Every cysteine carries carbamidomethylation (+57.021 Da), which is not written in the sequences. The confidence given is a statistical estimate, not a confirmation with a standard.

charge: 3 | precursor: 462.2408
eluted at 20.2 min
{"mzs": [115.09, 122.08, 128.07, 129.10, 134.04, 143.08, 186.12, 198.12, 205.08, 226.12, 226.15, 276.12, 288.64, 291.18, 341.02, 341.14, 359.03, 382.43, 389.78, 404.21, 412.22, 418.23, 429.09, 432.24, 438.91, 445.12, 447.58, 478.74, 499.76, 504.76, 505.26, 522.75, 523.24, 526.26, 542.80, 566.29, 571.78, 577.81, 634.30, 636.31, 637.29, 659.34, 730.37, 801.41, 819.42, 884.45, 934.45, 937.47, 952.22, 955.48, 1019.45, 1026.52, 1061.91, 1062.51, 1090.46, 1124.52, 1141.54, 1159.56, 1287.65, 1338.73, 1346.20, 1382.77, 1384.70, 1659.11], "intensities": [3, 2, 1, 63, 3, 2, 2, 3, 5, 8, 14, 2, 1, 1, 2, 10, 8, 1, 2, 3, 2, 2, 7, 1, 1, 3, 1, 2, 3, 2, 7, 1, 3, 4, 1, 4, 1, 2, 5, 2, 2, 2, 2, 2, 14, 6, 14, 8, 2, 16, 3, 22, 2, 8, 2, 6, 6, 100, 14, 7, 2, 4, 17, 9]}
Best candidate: PKPQDGKETKAAD (0.99)
Error: +0.8 ppm
Intensity explained: 55%
Backbone bonds with an ion: 11 of 12
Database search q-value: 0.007
From protein: Y-box-binding protein 1 (YBX1, P67809)
Protein positions: 295-307
Ions assigned:
* 115.09 = internal-AA-CO
* 134.04 = y(1)
* 143.08 = internal-AA
* 186.12 = internal-GK
* 198.12 = internal-PQ-CO
* 205.08 = y(2)
* 226.12 = internal-PQ
* 226.15 = b(2)
* 276.12 = y(3)
* 341.14 = internal-PQD
* 404.21 = y(4)
* 505.26 = y(5)
* 522.75 = y(10)-H2O++
* 523.24 = y(10)-NH3++
* 526.26 = internal-PQDGK
* 566.29 = b(5)
* 634.30 = y(6)
* 801.41 = y(8)-H2O
* 819.42 = y(8)
* 934.45 = y(9)
* 1062.51 = y(10)
* 1141.54 = y(11)-H2O
* 1159.56 = y(11)
* 1287.65 = y(12)
* 1384.70 = parent

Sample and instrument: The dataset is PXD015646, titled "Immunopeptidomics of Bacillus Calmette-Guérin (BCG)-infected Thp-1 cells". Protease treatment was omitted before the peptides were measured. The mass spectrometer was Orbitrap Fusion Lumos.